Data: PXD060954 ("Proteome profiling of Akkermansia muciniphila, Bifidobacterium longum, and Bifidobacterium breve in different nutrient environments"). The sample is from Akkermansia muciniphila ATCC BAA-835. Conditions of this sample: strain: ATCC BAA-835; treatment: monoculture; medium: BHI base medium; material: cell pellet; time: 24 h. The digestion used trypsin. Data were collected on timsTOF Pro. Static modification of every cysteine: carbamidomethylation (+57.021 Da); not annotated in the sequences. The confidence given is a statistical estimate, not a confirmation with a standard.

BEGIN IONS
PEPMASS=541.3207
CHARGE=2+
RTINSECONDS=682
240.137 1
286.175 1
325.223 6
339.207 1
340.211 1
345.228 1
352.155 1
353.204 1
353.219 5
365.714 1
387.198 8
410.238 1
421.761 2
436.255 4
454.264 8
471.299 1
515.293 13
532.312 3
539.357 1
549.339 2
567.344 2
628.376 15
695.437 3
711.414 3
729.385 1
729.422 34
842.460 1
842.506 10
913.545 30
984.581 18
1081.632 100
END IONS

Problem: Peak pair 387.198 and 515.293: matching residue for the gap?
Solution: That is a gap of 128.095, so it matches lysine (K) (residue mass 128.095).

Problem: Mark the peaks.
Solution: y_3 +PDR = 387.198 | y_4 +K = 515.293 | y_5 +L = 628.376 | y_6 +T = 729.422 | y_7 +L = 842.506 | y_7^2+ = 421.761 | y_8 +A = 913.545 | y_9 +A = 984.581 | b_3 +PAA = 240.137 | b_4 +L = 353.219 | b_5 +T = 454.264 | b_6 +L = 567.344 | b_7 +K = 695.437 | y_6-18 = 711.414 | b_5-18 = 436.255 | b_6-18 = 549.339 | a_4 = 325.223 | a_6 = 539.357 | prec-18^2+ = 532.312 | prec = 1081.632 | ALT internal = 286.175

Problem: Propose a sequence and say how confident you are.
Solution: PAALTLKPDR - almost certain

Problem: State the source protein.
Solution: Glycoside hydrolase family 2 sugar binding (Amuc_0290, B2UMS6), residues 870 to 879.

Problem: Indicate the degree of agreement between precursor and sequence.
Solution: Against the calculated m/z of 541.3218, the error is -2.1 ppm.